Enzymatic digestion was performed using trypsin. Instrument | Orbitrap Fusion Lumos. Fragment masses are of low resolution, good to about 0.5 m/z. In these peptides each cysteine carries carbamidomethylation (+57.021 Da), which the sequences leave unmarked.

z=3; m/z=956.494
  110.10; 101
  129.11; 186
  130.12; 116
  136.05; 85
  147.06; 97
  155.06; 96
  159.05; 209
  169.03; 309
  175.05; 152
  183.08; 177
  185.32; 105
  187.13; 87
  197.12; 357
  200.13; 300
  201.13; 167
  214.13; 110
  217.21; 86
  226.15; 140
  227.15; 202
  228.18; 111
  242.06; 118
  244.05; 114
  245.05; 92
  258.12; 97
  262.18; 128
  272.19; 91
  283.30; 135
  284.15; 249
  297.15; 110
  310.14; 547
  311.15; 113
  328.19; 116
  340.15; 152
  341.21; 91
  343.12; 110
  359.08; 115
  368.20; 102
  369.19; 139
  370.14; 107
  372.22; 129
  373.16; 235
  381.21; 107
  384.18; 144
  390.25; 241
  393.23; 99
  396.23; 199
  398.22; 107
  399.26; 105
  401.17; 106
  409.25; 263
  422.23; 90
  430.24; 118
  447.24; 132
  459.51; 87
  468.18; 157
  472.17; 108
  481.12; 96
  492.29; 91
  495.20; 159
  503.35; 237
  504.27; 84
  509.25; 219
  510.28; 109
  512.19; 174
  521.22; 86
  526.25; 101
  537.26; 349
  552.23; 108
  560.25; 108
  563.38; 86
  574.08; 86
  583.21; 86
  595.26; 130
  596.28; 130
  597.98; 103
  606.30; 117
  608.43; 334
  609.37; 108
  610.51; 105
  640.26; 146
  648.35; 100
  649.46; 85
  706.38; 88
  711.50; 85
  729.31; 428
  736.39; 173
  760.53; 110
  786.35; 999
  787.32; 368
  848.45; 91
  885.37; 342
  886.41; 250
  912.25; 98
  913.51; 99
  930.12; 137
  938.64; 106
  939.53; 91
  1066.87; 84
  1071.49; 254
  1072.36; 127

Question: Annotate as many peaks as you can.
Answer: 147.06 is y1, 262.18 is y2, 390.25 is y3, 503.35 is y4, 729.31 is y6, 786.35 is y7, 885.37 is y8, 1071.49 is y9, 200.13 is b2, 297.15 is b3, 396.23 is b4, 509.25 is b5, 608.43 is b6, 736.39 is b7, 159.05 is W immonium, 504.27 is y4 isotope, 609.37 is b6 isotope, 787.32 is y7 isotope, 886.41 is y8 isotope, 1072.36 is y9 isotope

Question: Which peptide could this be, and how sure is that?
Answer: AQPVLVQPGQTGAM(ox)TSTLWVGPEIQDK
P(correct): 99%